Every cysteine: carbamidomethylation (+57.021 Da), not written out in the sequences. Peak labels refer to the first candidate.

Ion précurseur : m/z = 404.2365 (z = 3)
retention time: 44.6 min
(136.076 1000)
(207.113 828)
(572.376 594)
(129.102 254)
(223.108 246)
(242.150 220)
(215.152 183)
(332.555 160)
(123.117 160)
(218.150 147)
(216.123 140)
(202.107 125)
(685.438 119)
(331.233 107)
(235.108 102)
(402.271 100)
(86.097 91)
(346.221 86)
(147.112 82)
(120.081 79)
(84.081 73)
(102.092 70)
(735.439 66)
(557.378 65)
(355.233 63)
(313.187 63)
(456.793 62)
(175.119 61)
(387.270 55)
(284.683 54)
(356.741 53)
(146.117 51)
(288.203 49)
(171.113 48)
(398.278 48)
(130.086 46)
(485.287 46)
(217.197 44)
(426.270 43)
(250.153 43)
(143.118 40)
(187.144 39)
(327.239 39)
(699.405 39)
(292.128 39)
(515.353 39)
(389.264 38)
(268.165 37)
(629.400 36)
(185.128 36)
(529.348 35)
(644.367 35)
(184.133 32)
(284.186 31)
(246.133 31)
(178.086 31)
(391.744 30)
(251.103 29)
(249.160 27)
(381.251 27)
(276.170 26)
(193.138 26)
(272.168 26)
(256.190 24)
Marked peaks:
m/z 84.081: immonium K-NH3
m/z 86.097: immonium L/I
m/z 120.081: immonium F
m/z 136.076: immonium Y
m/z 175.119: y1
m/z 223.108: a2
m/z 251.103: b2
m/z 288.203: y2
m/z 387.270: y3
m/z 557.378: y5
m/z 685.438: y6
Assignment: SYFKQGLVIR, 0.99
Mods: none
Formula: C57H91N15O14
Mass error: +0.6 ppm
Intensity explained: 28%
Bonds covered: 6 of 9
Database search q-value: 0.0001
Residues the ladder does not order: S1-Y2, F3-K4, G6-L7

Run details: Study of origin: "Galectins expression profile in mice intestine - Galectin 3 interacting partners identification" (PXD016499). Sample organism: Mus musculus. Experimental condition: strain: C57BL/6; material: jejunum enterocytes. Proteins were subjected to digestion with trypsin. Fragment ions were generated by HCD.